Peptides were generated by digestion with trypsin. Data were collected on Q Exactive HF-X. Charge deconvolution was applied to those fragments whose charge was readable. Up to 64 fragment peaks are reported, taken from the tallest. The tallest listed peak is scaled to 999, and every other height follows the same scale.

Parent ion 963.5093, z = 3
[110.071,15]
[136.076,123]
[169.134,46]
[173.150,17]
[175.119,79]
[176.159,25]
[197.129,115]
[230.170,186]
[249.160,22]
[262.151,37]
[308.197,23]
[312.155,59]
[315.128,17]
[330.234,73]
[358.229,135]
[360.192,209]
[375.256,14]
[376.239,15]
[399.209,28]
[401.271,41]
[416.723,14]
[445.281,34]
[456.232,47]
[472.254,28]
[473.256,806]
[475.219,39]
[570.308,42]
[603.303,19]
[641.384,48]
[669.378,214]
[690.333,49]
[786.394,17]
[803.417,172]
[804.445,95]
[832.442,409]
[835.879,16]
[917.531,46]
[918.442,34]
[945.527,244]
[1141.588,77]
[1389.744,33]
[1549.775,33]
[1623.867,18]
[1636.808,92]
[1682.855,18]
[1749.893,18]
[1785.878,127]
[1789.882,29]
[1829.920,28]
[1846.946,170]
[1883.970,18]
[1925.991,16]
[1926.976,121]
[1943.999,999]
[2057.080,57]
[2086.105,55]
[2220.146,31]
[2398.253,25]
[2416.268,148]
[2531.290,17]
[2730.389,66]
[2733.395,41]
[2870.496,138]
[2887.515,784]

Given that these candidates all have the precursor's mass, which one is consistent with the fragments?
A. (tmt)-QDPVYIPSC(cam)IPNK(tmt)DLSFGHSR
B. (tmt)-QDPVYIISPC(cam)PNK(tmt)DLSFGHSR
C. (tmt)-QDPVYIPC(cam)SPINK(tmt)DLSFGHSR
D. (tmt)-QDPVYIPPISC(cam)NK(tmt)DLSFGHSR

D fits best. b and y ions matched: 22 for A, 21 for B, 22 for C and 25 for D.

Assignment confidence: near certain
Fragment ions:
- y(1), 175.119
- y(2), 262.151
- y(3), 399.209
- y(4), 456.232
- y(5), 603.303
- y(6), 690.333
- y(7), 803.417
- y(8), 918.442
- y(10), 1389.744
- y(11), 1549.775
- y(12), 1636.808
- y(13), 1749.893
- y(14), 1846.946
- y(15), 1943.999
- y(16), 2057.080
- y(17), 2220.146
- y(19), 2416.268
- y(20), 2531.290
- b(1), 358.229
- b(2), 473.256
- b(3), 570.308
- b(4), 669.378
- b(5), 832.442
- b(6), 945.527
- b(14), 2086.105
- y(7)-NH3, 786.394
- y(14)-NH3, 1829.920
- y(15)-H2O, 1925.991
- y(15)-NH3, 1926.976
- y(19)-H2O, 2398.253
- a(1), 330.234
- a(4), 641.384
- a(5), 804.445
- a(6), 917.531
- int PV-CO, 169.134
- int PV, 197.129
- int IPP, 308.197
- int DPV, 312.155
- int PVY, 360.192
- int DPVY, 475.219
- imm. H, 110.071
- imm. Y, 136.076
- cleaved tag, 230.170